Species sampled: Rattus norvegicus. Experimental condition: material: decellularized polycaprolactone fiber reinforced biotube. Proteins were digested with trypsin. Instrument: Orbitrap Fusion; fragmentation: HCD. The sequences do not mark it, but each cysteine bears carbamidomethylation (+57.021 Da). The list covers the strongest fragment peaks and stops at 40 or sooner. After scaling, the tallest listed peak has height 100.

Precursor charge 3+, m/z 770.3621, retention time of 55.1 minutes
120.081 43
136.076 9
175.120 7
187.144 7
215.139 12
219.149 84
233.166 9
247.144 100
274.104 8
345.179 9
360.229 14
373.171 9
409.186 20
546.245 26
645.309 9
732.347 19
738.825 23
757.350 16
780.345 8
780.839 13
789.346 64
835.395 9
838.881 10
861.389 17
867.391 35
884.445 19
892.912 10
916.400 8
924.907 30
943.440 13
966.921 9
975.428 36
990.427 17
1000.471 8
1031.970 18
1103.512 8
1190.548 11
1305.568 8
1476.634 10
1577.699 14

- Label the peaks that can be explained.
  175.120 y1
409.186 y3
546.245 y4
645.309 y5
732.347 y6
861.389 y7
990.427 y8
1103.512 y9
1190.548 y10
1305.568 y11
1476.634 y13
738.825 y13^2
1577.699 y14
789.346 y14^2
838.881 y15^2
867.391 y16^2
924.907 y17^2
975.428 y18^2
1031.970 y19^2
247.144 b2
360.229 b3
757.350 y14-CH4SO^2
780.345 y14-H2O^2
780.839 y14-NH3^2
835.395 y16-CH4SO^2
916.400 y17-NH3^2
966.921 y18-NH3^2
219.149 a2
187.144 LT-CO internal
215.139 LT internal
274.104 TDG internal
373.171 TDGV internal
120.081 imm F

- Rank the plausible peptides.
  1) VFLTDGVTGNDSLEESVHSM(ox)R (99%)

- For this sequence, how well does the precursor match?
  The expected m/z is 770.3620, making the error +0.1 ppm.

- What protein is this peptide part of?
  Collagen alpha-2(VI) chain (Col6a2, A6JKC0), residues 953 to 973.

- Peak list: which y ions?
  y1, y3, y4, y5, y6, y7, y8, y9, y10, y11, y13, y14, y15, y16, y17, y18 and y19.